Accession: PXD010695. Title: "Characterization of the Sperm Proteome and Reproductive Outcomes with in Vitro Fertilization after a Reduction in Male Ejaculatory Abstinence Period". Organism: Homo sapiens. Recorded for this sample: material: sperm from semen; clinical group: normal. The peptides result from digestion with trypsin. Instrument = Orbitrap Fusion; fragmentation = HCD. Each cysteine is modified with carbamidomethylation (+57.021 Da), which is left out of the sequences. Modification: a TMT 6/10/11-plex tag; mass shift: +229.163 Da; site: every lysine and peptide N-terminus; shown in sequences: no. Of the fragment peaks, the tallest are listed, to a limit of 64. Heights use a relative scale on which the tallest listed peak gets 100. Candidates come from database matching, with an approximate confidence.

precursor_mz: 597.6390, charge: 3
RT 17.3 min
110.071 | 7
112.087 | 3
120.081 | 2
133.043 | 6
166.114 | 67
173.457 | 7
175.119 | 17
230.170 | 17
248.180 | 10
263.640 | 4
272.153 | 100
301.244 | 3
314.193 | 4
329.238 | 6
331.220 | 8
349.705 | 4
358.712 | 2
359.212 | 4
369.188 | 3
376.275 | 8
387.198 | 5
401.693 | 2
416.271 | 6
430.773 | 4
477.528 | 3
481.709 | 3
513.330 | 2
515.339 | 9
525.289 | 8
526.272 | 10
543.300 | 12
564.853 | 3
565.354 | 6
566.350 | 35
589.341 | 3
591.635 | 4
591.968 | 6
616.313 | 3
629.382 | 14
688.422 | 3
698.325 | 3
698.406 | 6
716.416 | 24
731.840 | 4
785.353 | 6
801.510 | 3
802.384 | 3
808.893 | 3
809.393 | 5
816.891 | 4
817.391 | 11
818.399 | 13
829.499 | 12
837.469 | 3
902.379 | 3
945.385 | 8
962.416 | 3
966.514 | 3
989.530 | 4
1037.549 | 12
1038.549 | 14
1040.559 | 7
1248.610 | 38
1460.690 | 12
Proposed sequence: VSVNSLCSGDPDRR - high, 99%
Molecular formula: C69[13C]4H124N23[15N]O26S | Monoisotopic mass: 1789.8944 Da | Precursor error: +0.4 ppm | Bond coverage: 10 of 13 | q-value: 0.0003 | From protein: Copine-4 (CPNE4, Q96A23) | Residues: 212-225 | Neutral mass: 1789.895 Da | Order taken from the database: S8-D10, P11-D12
Labelled peaks:
immonium R-NH3 112.087
immonium C(cam) 133.043
y2(2+) 166.114
y1 175.119
cleaved tag 230.170
y4-NH3(2+) 263.640
y4(2+) 272.153
a1 301.244
y2-NH3 314.193
b1 329.238
y2 331.220
PDR internal 369.188
y7(2+) 401.693
b2 416.271
y8(2+) 481.709
b3 515.339
y4-H2O 525.289
y4-NH3 526.272
y4 543.300
parent-H2O(3+) 591.635
parent-NH3(3+) 591.968
b4 629.382
a5 688.422
y6-NH3 698.325
b5-H2O 698.406
b5 716.416
y13(2+) 731.840
y7-NH3 785.353
y7 802.384
b13(2+) 808.893
b13(2+) iso1 809.393
b6 829.499
y8-NH3 945.385
y8 962.416
b7 989.530
b10 1248.610
b12 1460.690